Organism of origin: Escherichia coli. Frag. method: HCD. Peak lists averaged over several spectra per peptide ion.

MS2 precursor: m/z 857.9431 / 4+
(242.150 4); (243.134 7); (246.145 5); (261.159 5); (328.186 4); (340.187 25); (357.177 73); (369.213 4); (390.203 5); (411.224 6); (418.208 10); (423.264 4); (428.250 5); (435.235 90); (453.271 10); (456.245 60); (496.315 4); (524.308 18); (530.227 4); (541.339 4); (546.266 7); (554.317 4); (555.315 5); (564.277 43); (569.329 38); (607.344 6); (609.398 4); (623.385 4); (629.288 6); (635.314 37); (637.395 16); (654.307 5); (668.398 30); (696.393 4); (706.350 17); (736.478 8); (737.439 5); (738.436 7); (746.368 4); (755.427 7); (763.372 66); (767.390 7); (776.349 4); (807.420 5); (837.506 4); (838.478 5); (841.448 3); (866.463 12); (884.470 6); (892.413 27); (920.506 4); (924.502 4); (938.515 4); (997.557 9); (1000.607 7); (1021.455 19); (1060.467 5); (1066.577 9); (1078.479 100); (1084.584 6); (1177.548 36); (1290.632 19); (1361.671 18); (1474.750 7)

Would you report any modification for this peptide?
Modifications to report: none.

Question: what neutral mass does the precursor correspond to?
Computed: 3427.743 Da. Method: (m/z − 1.00728) × 4.

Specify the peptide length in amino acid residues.
32 amino acid residues.

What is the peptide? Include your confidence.
DIQVLVSELSMVEATPELLALVGEEGAAEPYR
Reliability: secure, 99%

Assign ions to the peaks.
435.235 = y3 | 564.277 = y4 | 635.314 = y5 | 706.350 = y6 | 763.372 = y7 | 892.413 = y8 | 1021.455 = y9 | 1078.479 = y10 | 1177.548 = y11 | 1290.632 = y12 | 1361.671 = y13 | 1474.750 = y14 | 357.177 = b3 | 456.245 = b4 | 569.329 = b5 | 668.398 = b6 | 755.427 = b7 | 884.470 = b8 | 997.557 = b9 | 1084.584 = b10 | 418.208 = y3-NH3 | 546.266 = y4-H2O | 1060.467 = y10-H2O | 866.463 = b8-H2O | 1066.577 = b10-H2O | 428.250 = a4 | 541.339 = a5 | 242.150 = internal-IQ | 243.134 = internal-EL | 340.187 = internal-PEL | 453.271 = internal-PELL | 524.308 = internal-PELLA | 637.395 = internal-PELLAL

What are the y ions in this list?
y3, y4, y5, y6, y7, y8, y9, y10, y11, y12, y13 and y14.